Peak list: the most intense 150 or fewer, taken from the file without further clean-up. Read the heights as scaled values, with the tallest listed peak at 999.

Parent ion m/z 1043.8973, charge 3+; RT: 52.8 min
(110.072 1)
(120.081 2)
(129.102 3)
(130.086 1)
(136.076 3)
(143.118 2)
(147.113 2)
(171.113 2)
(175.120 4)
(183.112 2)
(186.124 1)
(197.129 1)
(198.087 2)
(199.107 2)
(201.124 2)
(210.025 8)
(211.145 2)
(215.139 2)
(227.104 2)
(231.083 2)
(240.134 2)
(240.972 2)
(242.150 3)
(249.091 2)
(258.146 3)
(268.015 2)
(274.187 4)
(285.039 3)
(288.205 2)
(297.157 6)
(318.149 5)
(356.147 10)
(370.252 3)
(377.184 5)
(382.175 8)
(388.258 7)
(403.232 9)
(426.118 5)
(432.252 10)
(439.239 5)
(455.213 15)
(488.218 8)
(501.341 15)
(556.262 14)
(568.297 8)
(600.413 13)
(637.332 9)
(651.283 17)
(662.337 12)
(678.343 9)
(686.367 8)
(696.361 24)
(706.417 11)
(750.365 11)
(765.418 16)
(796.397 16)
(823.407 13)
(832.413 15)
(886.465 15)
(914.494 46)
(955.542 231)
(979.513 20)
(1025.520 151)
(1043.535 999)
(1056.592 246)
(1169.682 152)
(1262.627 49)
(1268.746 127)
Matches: {"GIM(ox)TSYVEKPTPAQAASLVLTPEEVLQLK": 0.90}
Modifications: oxidation on M3
Formula: C140H233N33O45S
Error: +0.7 ppm
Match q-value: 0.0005
Observed mass: 3128.670 Da
Interpreted peaks: 1056.59 y9, 955.54 y8, 1169.68 y10, 1025.52 b9, 1268.75 y11, 696.36 b13^2, 651.28 b6-18, 501.34 y4, 455.21 internal PEEV, 600.41 y5, 750.37 b7-18, 356.15 internal PEE, 488.22 b5-18, 568.30 internal PEEVL, 388.26 y3, 297.16 internal PAQ, 318.15 b3, 258.15 internal EK, 136.08 imm Y, 129.10 y1-18, 242.15 internal LQ, 249.09 internal M(ox)T, 240.13 internal EK-18, 227.10 internal PE, 201.12 internal SL, 199.11 internal PT, 231.08 internal M(ox)T-18, 215.14 internal LT, 183.11 internal SL-18, 143.12 a2, 147.11 y1, 171.11 b2, 197.13 internal LT-18, 130.09 y1-17

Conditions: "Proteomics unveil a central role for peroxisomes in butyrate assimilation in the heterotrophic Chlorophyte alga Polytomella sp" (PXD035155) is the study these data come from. The sample is from Polytomella sp. SAG 198.80. Digestion was done with trypsin. The instrument in this experiment was Q Exactive HF.